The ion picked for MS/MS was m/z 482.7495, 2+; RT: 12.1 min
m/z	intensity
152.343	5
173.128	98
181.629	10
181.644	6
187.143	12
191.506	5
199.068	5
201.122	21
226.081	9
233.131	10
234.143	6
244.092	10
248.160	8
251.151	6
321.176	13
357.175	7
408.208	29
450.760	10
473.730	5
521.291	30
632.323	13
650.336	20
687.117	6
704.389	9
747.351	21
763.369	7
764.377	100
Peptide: SLNELSSSK [very high, 99%]
PTMs: none
Formula: C39H69N11O17
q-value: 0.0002
Source protein: Serine/threonine-protein kinase VPS15 (VPS15, P22219)
Organism: Saccharomyces cerevisiae
Precursor neutral mass: 963.484 Da
Termini: one end was not made by the enzyme
Peak annotations: a2 173.13 | b2 201.12 | internal NE-H2O 226.08 | y2 234.14 | internal NE 244.09 | y3 321.18 | internal LNE 357.18 | y4 408.21 | y5 521.29 | y6-H2O 632.32 | y6 650.34 | y7-NH3 747.35 | y7 764.38

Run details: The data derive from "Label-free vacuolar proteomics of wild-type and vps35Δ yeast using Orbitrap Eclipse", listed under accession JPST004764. The sample is from Saccharomyces cerevisiae. Vacuole isolation from stationary-phase cells; digestion with the Preomics iST kit; label-free DDA on an Orbitrap Eclipse with FAIMS (-45/-65 V); Proteome Discoverer search against UniProt yeast, 1% FDR. Recorded for this sample: strain: BY4741; material: isolated vacuoles; genotype: wild type; time: stationary phase. Proteins were subjected to digestion with trypsin. Mass spectrometer Orbitrap Eclipse, fragmentation HCD.